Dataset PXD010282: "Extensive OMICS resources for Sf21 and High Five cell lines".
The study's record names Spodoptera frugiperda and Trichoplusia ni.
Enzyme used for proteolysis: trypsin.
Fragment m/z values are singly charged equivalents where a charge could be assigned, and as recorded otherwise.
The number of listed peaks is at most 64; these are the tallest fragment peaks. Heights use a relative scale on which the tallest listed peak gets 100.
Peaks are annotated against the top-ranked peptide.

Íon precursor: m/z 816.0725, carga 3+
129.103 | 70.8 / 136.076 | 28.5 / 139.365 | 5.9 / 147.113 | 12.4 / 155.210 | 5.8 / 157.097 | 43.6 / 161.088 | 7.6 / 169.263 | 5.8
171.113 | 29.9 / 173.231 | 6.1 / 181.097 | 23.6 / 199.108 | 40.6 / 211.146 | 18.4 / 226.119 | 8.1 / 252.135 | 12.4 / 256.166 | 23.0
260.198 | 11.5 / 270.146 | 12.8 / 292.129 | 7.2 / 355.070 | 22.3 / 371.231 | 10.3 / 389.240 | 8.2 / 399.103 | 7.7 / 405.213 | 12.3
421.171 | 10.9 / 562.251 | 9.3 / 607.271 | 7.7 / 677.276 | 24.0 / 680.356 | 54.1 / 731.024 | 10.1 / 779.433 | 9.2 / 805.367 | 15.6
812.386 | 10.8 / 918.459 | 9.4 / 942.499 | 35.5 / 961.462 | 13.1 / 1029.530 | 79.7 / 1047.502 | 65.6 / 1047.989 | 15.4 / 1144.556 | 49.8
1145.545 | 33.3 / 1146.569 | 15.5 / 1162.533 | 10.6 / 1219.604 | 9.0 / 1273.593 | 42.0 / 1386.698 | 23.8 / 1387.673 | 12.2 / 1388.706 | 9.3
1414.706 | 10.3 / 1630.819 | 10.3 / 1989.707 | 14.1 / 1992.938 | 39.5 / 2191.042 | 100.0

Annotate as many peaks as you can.
129.103 is a2, 136.076 is immonium Y, 147.113 is y1, 157.097 is b2, 171.113 is PT-CO internal, 181.097 is PT-H2O internal, 199.108 is PT internal, 252.135 is PTA-H2O internal, 256.166 is b3, 260.198 is y2, 270.146 is PTA internal, 292.129 is YQ internal, 371.231 is y3-H2O, 389.240 is y3, 421.171 is YQE internal, 562.251 is PTAYE internal, 677.276 is PTAYED internal, 680.356 is y5, 731.024 is y18(3+), 779.433 is y6, 942.499 is y7, 961.462 is y15(2+), 1029.530 is y8, 1047.502 is y17(2+), 1144.556 is y9, 1145.545 is y19(2+), 1273.593 is y10, 1386.698 is y11, 1992.938 is y16, 2191.042 is y18

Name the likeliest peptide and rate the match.
  GVVPTAYEDKLEN[Deamidated]SYVYQELK | high